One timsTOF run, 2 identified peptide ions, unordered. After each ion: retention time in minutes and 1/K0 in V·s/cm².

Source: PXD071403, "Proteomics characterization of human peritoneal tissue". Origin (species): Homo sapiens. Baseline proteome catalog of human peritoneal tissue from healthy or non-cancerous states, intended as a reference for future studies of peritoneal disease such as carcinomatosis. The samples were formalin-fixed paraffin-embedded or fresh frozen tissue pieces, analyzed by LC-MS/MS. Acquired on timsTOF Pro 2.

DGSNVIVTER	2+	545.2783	16.7	0.830
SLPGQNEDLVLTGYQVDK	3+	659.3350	54.6	0.919